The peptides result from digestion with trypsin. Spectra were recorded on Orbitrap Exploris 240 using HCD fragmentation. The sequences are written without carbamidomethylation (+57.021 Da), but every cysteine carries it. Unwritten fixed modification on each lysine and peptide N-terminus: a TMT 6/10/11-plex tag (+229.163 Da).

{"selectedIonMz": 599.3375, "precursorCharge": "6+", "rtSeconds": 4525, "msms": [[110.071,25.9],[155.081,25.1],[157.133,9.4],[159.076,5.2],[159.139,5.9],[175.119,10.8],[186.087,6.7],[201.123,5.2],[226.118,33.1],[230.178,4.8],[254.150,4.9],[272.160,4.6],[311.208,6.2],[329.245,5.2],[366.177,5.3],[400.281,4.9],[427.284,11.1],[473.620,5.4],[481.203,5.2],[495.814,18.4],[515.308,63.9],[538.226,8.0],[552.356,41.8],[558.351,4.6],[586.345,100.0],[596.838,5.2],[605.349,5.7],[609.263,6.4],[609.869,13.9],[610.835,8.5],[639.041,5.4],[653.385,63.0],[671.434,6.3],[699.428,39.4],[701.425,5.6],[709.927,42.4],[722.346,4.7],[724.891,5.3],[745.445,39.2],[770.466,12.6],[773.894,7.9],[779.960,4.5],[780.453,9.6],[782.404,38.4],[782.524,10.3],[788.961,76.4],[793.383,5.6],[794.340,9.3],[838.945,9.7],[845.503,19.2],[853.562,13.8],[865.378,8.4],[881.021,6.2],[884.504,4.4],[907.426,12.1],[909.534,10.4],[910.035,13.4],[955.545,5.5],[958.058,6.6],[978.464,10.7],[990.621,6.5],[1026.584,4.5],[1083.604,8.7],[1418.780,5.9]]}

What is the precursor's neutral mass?
From (m/z − 1.00728) × 6 we get 3589.981 Da.

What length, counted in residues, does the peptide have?
It contains 31 residues.

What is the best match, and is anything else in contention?
VADALANAAGHLDDLPGALSALSDLHAHKLR (prob. 99%)

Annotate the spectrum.
586.345 b4; 788.961 y12++; 515.308 b3; 653.385 y9++; 709.927 y10++; 552.356 y7++; 699.428 b5; 745.445 y11++; 782.404 b14++; 226.118 internal PGA; 110.071 Imm-H; 155.081 internal PG; 845.503 y13++; 495.814 y6++; 609.869 y8++; 853.562 y5; 910.035 y15++ isotope; 770.466 b6; 427.284 y5++; 175.119 y1; 909.534 y15++; 782.524 y4; 838.945 b15++; 780.453 y12-NH3++; 1083.604 b10; 610.835 b11++; 773.894 b14-NH3++; 186.087 internal AN; 958.058 y16++; 990.621 y6; 671.434 a5; 881.021 y14++; 955.545 b8; 473.620 y10+++; 639.041 y16+++; 366.177 internal HLD; 724.891 b13++; 159.076 internal SA; 201.123 internal LS; 481.203 internal HLDD; 254.150 internal ALS-H2O; 400.281 b2; 272.160 internal ALS; 558.351 a4; 1026.584 b9; 779.960 y12-H2O++; 884.504 b7

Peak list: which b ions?
b2, b3, b4, b5, b6, b7, b8, b9, b10, b11, b13, b14 and b15.

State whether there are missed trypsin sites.
1 skipped, after K29.